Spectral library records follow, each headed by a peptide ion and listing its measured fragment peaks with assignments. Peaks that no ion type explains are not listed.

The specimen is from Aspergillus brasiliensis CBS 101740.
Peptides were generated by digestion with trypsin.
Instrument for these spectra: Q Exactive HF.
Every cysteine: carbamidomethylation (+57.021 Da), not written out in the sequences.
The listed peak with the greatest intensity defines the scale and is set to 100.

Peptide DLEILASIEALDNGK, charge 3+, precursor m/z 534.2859
129.103, 8.5 (y1-H2O) / 185.127, 9.0 (internal LA) / 201.123, 100.0 (a2) / 204.134, 10.8 (y2) / 215.137, 21.9 (internal LE-CO) / 229.118, 37.8 (b2) / 243.133, 26.4 (internal LE) / 301.149, 11.0 (y3-NH3) / 318.176, 34.1 (y3) / 356.214, 11.5 (internal LEI) /
358.158, 32.9 (b3) / 415.188, 9.4 (y4-H2O) / 416.179, 14.3 (y4-NH3) / 433.203, 23.3 (y4) / 471.241, 25.1 (b4) / 546.285, 30.7 (y5) / 584.323, 9.5 (b5) / 617.321, 34.7 (y6) / 746.361, 34.6 (y7)
Conf.: 99%

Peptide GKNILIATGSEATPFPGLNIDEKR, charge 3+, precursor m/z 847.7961
175.118, 12.9 (y1) / 186.123, 13.0 (b2) / 217.132, 14.1 (internal PF-CO) / 245.127, 10.7 (internal PF) / 300.165, 9.2 (b3) / 302.151, 13.4 (internal FPG) / 303.212, 13.6 (y2) / 341.218, 9.7 (internal NIL) / 413.252, 14.0 (b4) / 432.253, 10.9 (y3) /
521.285, 50.8 (y9++) / 526.331, 14.5 (b5) / 639.414, 10.9 (b6) / 643.343, 11.3 (y11++) / 693.862, 7.6 (y12++) / 774.402, 12.9 (y6) / 811.510, 7.4 (b8) / 944.519, 9.7 (y8) / 1041.566, 100.0 (y9) / 1256.674, 9.9 (b13) /
1285.688, 91.4 (y11) / 1386.736, 8.5 (y12)
Conf.: 99%

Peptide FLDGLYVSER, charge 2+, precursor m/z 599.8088
86.097, 50.4 (L/I immonium) / 120.081, 100.0 (F immonium) / 136.075, 8.9 (Y immonium) / 143.118, 12.2 (internal GL-CO) / 171.113, 5.7 (internal GL) / 175.119, 22.5 (y1) / 229.117, 5.8 (internal LD) / 233.165, 77.5 (a2) / 261.159, 9.2 (b2) / 286.139, 14.3 (internal LDG) /
374.164, 6.5 (y3-NH3) / 391.195, 8.2 (y3) / 490.261, 14.3 (y4) / 653.325, 45.4 (y5) / 823.428, 44.0 (y7) / 938.458, 80.2 (y8) / 1051.537, 14.0 (y9)
Conf.: 99%